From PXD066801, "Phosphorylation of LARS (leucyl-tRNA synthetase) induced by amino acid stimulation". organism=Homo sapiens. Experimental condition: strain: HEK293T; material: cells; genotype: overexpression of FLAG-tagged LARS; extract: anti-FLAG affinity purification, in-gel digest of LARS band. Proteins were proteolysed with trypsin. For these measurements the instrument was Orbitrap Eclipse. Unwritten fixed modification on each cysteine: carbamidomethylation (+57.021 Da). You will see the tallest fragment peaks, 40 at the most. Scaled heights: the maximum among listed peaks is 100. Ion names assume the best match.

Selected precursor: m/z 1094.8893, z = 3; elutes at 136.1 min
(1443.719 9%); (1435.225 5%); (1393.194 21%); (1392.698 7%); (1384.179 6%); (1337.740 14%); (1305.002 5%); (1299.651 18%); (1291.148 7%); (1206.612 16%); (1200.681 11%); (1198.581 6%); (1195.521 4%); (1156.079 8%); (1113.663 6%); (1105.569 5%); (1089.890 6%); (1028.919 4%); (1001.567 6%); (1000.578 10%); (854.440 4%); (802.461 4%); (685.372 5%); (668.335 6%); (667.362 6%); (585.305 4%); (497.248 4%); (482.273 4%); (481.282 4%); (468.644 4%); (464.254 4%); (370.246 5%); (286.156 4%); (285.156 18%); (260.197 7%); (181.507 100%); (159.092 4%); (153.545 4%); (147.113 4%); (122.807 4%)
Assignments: 147.113 y1+; 260.197 y2+; 1000.578 y9+; 1113.663 y10+; 1200.681 y11+; 1337.740 y12+; 1105.569 y20++; 1156.079 y21++; 1206.612 y22++; 1299.651 y23++; 1392.698 y24++; 285.156 b3+; 685.372 b6+; 1291.148 y23-NH3++; 1384.179 y24-NH3++; 481.282 b5-H2O+; 667.362 b6-H2O+; 668.335 b6-NH3+; 159.092 imm. W; 1393.194 y24++ isotope
Likeliest peptide: IGNLTWWTTDEDLTEAVHSLGVNDILEIK - highly likely, 90%
Modifications: none
Theoretical neutral mass: 3281.6456 Da
Mass error: +0.1 ppm
Backbone bonds with an ion: 12 of 28
Protein match: Cleavage and polyadenylation specificity factor subunit 6 (CPSF6, Q16630)
Protein positions: 85-113
Cleavage: one end was not made by the enzyme